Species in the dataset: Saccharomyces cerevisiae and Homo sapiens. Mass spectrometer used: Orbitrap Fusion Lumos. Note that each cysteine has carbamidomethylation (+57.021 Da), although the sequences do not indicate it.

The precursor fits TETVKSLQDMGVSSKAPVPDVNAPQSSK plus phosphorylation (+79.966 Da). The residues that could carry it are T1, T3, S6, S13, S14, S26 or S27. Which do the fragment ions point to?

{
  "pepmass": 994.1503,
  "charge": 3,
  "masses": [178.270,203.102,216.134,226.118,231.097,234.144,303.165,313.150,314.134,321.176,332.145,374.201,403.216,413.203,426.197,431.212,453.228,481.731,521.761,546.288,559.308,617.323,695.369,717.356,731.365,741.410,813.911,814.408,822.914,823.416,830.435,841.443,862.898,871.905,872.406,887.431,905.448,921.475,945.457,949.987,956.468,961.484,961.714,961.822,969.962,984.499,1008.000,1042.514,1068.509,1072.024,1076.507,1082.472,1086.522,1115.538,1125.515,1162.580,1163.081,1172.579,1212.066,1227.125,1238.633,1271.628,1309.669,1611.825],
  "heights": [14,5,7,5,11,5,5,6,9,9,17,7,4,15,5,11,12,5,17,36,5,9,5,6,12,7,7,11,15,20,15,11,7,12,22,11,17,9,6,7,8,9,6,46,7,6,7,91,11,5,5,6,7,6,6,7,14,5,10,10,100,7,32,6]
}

The site is S6, that is, TETVKS(+79.97)LQDMGVSSKAPVPDVNAPQSSK. Ion(s) b3 at 332.145 and b5 at 559.308: match for S6, no match for T3. The signal assigned to b2 at 231.097, b3 at 332.145 and b5 at 559.308 is compatible with S6 and not with T1. The evidence from y19 2+ at 949.987, b9 at 1082.472 and y16 at 1611.825 fits S6 and not S13.

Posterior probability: 99%
Explained peaks: 1238.633: y12; 1042.514: y10; 546.288: y5; 1309.669: y13; 872.406: b16 2+ 13C; 823.416: b16-H3PO4 2+ 13C; 521.761: y10 2+; 332.145: b3; 822.914: b16-H3PO4 2+; 413.203: b4-H2O; 830.435: y8; 1163.081: y23-H3PO4 2+ 13C; 871.905: b16 2+; 731.365: y7; 231.097: b2; 431.212: b4; 314.134: b3-H2O; 321.176: y3; 961.484: p-H3PO4 3+; 617.323: y6; 1271.628: b12-H3PO4; 374.201: internal SSKA; 949.987: y19 2+; 969.962: b18 2+; 741.410: b7-H3PO4; 862.898: b16-H2O 2+; 216.134: y2-H2O; 1162.580: y23-H3PO4 2+; 1611.825: y16; 1115.538: b10-H3PO4; 1082.472: b9; 313.150: internal PQS; 984.499: b9-H3PO4; 945.457: y9; 303.165: y3-H2O; 559.308: b5; 426.197: internal PDVN; 234.144: y2; 226.118: internal PQ; 203.102: a2; 403.216: a4